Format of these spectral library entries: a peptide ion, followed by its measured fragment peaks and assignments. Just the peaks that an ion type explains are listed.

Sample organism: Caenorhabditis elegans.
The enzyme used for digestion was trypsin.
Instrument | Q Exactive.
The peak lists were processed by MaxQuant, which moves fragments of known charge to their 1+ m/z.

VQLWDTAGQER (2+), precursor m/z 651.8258
159.092 323 imm. W
175.119 240 y(1)+
186.088 140 internal GQ
211.107 224 b(2)-NH3+
228.134 941 b(2)+
341.218 138 b(3)+
538.263 126 y(9)++
560.279 999 y(5)+
661.328 301 y(6)+
776.362 192 y(7)+
962.431 411 y(8)+
1075.524 757 y(9)+
ID confidence: almost certain, 99%

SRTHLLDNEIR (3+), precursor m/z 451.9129
158.093 49 y(1)-NH3+
175.119 586 y(1)+
241.627 97 b(4)++
288.203 330 y(2)+
298.169 245 b(5)++
482.246 999 b(4)+
531.287 216 y(4)+
595.334 181 b(5)+
646.315 677 y(5)+
759.398 350 y(6)+
ID confidence: almost certain, 99%